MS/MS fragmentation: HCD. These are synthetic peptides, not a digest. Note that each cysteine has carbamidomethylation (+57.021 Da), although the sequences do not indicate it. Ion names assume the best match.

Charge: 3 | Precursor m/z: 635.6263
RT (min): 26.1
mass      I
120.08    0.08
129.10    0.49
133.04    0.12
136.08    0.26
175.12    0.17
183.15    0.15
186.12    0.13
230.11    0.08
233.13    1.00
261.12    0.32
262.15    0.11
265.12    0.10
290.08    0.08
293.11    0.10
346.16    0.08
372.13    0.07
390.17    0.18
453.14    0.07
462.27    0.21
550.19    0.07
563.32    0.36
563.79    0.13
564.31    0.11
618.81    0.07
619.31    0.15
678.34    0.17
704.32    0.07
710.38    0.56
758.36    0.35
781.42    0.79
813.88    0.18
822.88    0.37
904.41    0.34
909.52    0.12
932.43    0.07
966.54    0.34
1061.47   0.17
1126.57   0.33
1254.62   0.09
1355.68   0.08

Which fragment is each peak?
- 233.13: a2
- 781.42: y7
- 710.38: y6
- 822.88: y14 2+
- 563.32: y5
- 758.36: y13 2+
- 966.54: y9
- 904.41: y15 2+
- 1126.57: y10
- 261.12: b2
- 136.08: imm Y
- 462.27: y4
- 390.17: b3
- 813.88: y14-H2O 2+
- 175.12: y1
- 678.34: y12 2+
- 619.31: y11-NH3 2+
- 186.12: int. GK
- 563.79: y10 2+
- 909.52: y8
- 133.04: imm C(cam)
- 262.15: y2
- 293.11: int. YE
- 265.12: int. YE-CO
- 1254.62: y11
- 346.16: int. CGK
- 120.08: imm F
- 290.08: int. EC
- 230.11: int. TQ
- 1355.68: y12
- 453.14: int. YEC
- 618.81: y11-H2O 2+
- 550.19: b4

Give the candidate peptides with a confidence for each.
PYECTQCGKAFTSISR
Posterior probability: 0.99

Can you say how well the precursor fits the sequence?
m/z calculated: 635.6258. Resulting error: +0.7 ppm.

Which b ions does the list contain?
b2, b3 and b4.

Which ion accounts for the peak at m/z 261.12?
The peak at m/z 261.12 comes from b2, that is, the first 2 residues (PY), charge 1+.